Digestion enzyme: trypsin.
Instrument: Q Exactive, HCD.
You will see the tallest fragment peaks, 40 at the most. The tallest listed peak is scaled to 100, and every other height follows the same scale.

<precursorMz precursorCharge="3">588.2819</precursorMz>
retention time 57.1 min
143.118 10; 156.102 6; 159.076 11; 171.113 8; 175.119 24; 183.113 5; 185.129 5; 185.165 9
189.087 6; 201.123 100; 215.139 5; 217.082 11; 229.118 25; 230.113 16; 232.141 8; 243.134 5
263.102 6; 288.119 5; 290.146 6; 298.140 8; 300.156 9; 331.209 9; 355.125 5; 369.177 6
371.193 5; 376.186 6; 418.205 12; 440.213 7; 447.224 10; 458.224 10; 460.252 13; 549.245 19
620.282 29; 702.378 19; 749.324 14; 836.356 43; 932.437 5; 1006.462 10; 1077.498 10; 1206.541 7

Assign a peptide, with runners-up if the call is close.
DISAAVEAGISEAMQDR
Conf.: 99%

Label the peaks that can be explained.
175.119: y1 | 290.146: y2 | 418.205: y3 | 549.245: y4 | 620.282: y5 | 749.324: y6 | 836.356: y7 | 1006.462: y9 | 1077.498: y10 | 1206.541: y11 | 229.118: b2 | 458.224: b5 | 298.140: b3-H2O | 369.177: b4-H2O | 440.213: b5-H2O | 201.123: a2 | 143.118: internal-AV-CO | 159.076: internal-SA | 171.113: internal-AV | 189.087: internal-SE-CO | 217.082: internal-SE | 230.113: internal-SAA | 288.119: internal-SEA | 300.156: internal-AVE | 371.193: internal-AAVE

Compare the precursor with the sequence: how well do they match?
Since the calculated m/z is 588.2807, the error works out to +2.0 ppm.

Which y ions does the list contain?
y1, y2, y3, y4, y5, y6, y7, y9, y10 and y11.

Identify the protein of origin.
Gamma-glutamyl phosphate reductase (proA, B6EIF2), residues 45 to 61.